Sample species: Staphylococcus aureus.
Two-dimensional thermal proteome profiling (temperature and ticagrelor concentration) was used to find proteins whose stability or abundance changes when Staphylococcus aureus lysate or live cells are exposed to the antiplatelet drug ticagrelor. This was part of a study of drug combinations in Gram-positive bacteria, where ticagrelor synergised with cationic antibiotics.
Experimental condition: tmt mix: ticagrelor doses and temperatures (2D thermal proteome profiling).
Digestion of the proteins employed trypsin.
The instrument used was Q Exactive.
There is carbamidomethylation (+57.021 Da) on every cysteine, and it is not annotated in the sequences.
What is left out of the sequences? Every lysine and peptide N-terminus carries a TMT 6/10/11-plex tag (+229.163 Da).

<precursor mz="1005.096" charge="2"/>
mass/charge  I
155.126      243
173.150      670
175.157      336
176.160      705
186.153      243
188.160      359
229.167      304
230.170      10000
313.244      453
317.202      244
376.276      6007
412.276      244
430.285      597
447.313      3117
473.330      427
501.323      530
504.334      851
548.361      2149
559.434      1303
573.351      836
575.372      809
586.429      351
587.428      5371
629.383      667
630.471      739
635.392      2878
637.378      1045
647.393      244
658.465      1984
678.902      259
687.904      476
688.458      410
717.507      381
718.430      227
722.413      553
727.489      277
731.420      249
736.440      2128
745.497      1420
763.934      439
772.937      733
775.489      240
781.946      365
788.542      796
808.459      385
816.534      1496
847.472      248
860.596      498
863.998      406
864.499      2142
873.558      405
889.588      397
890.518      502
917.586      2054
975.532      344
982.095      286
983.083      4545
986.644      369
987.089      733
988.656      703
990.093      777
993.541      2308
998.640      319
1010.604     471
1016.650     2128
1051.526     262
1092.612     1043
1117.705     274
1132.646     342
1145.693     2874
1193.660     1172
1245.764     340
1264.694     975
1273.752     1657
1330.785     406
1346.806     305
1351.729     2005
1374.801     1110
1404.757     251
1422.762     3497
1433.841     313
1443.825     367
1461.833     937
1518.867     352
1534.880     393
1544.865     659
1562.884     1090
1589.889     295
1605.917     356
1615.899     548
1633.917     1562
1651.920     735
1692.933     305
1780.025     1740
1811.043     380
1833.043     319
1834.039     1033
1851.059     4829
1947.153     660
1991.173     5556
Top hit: KASATVEQTSTAK (almost certain)
Formula: C78[13C]12H156N19[15N]3O28 | Calculated monoisotopic mass: 2008.1773 Da | Bonds covered: 12 of 12 | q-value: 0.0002
Assignments: 230.170 -> intact tag | 376.276 -> y1 | 430.285 -> y2-NH3 | 447.313 -> y2 | 548.361 -> y3 | 559.434 -> a1 | 573.351 -> b7++ | 587.428 -> b1 | 630.471 -> a2 | 635.392 -> y4 | 637.378 -> b8++ | 658.465 -> b2 | 678.902 -> b9-H2O++ | 687.904 -> b9++ | 717.507 -> a3 | 718.430 -> y5-H2O | 722.413 -> b10-H2O++ | 727.489 -> b3-H2O | 731.420 -> b10++ | 736.440 -> y5 | 745.497 -> b3 | 772.937 -> b11-H2O++ | 781.946 -> b11++ | 788.542 -> a4 | 808.459 -> b12-H2O++ | 816.534 -> b4 | 847.472 -> y6-NH3 | 864.499 -> y6 | 889.588 -> a5 | 917.586 -> b5 | 975.532 -> y7-H2O | 988.656 -> a6 | 993.541 -> y7 | 998.640 -> b6-H2O | 1016.650 -> b6 | 1092.612 -> y8 | 1117.705 -> a7 | 1145.693 -> b7 | 1193.660 -> y9 | 1245.764 -> a8 | 1264.694 -> y10 | 1273.752 -> b8 | 1346.806 -> a9 | 1351.729 -> y11 | 1374.801 -> b9 | 1404.757 -> y12-H2O | 1422.762 -> y12 | 1433.841 -> a10 | 1443.825 -> b10-H2O | 1461.833 -> b10 | 1534.880 -> a11 | 1544.865 -> b11-H2O | 1562.884 -> b11 | 1605.917 -> a12 | 1615.899 -> b12-H2O | 1633.917 -> b12